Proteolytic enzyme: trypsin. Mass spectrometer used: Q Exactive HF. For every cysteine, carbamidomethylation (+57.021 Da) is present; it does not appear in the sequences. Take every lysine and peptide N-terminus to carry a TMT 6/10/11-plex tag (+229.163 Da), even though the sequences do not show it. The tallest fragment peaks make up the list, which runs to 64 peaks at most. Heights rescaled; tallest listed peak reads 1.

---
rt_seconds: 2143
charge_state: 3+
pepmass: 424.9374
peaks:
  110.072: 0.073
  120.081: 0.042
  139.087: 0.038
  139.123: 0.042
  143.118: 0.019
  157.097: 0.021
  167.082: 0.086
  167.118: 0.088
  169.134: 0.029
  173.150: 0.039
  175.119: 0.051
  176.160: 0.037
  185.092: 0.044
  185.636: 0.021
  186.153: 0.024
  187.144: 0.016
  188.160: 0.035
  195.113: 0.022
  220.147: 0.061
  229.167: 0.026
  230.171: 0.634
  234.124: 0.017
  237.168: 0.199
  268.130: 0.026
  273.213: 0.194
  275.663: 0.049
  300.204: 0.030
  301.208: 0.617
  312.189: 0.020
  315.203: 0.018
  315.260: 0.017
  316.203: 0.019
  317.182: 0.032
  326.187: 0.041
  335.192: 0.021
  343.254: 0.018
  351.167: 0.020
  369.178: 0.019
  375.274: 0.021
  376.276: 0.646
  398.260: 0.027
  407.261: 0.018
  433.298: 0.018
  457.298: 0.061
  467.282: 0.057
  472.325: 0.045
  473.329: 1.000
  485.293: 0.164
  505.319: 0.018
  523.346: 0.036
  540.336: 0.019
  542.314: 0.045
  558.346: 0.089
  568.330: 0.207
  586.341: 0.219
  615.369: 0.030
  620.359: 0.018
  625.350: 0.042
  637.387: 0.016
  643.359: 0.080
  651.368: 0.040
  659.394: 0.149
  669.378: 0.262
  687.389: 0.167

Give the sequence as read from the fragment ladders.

Converting the precursor at m/z 424.9374 (3+) to neutral mass gives 1271.790 Da.

b series, read from the N-terminus, starting from a proton (1.007):
b1 301.208: +300.201 = A with the terminal +229.16
b2 398.260: +97.052 = P
b3 485.293: +87.033 = S
b4 586.341: +101.048 = T
b5 687.389: +101.048 = T
From the final b ion to the full peptide (MH+, water subtracted): 567.40 = a stretch of undetermined residues

Reading, N- to C-terminus: APSTT<567.40> (unresolved stretches are given as masses).

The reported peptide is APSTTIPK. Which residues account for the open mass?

567.40 Da is IPK(+229.16), whose residues add up to 567.395.
Its calculated mass is 1271.785 Da, and the precursor gives 1271.790.

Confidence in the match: almost certain, 99%
Assignments:
m/z 157.097: int PS-28
m/z 167.082: int PS-18
m/z 185.092: int PS
m/z 230.171: whole tag
m/z 237.168: y2(2+)
m/z 273.213: a1
m/z 301.208: b1
m/z 376.276: y1
m/z 398.260: b2
m/z 457.298: a3
m/z 467.282: b3-18
m/z 473.329: y2
m/z 485.293: b3
m/z 558.346: a4
m/z 568.330: b4-18
m/z 586.341: b4
m/z 659.394: a5
m/z 669.378: b5-18
m/z 687.389: b5